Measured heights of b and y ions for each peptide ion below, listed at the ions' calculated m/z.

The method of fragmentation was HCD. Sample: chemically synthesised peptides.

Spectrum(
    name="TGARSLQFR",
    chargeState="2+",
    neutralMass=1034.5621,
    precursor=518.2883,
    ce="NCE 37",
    peak_list=[(650.362, 100, "y5"), (175.119, 91, "y1"), (714.389, 63, "b7"), (159.076, 49, "b2"), (450.246, 31, "y3"), (563.330, 30, "y4"), (586.331, 30, "b6"), (861.458, 28, "b8"), (322.187, 20, "y2"), (386.215, 19, "b4"), (467.764, 13, "y8(2+)"), (473.247, 11, "b5"), (230.114, 10, "b3"), (439.254, 7, "y7(2+)"), (403.735, 6, "y6(2+)"), (357.698, 4, "b7(2+)"), (431.233, 4, "b8(2+)"), (293.669, 3, "b6(2+)"), (806.463, 1, "y6")]
)

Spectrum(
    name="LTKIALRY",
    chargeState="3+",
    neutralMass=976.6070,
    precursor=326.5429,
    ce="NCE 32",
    peak_list=[(635.388, 100, "y5"), (522.303, 68, "y4"), (451.266, 15, "y3"), (338.182, 8, "y2"), (343.234, 6, "b3"), (763.482, 3, "y6"), (382.245, 3, "y6(2+)"), (456.318, 2, "b4"), (182.081, 1, "y1"), (432.769, 1, "y7(2+)"), (215.139, 1, "b2")]
)

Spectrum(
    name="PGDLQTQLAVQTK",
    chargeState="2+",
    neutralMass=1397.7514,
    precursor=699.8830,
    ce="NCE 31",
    peak_list=[(270.108, 100, "b3"), (888.515, 60, "y8"), (248.160, 46, "y2"), (511.251, 37, "b5"), (546.325, 36, "y5"), (376.219, 35, "y3"), (383.193, 33, "b4"), (1016.573, 31, "y9"), (475.287, 28, "y4"), (659.409, 27, "y6"), (155.081, 23, "b2"), (147.113, 23, "y1"), (787.467, 22, "y7"), (924.479, 21, "b9"), (853.441, 16, "b8"), (1023.547, 15, "b10"), (1301.706, 14, "y12"), (740.357, 13, "b7"), (1129.658, 11, "y10"), (612.299, 10, "b6"), (1244.684, 9, "y11"), (1151.605, 6, "b11")]
)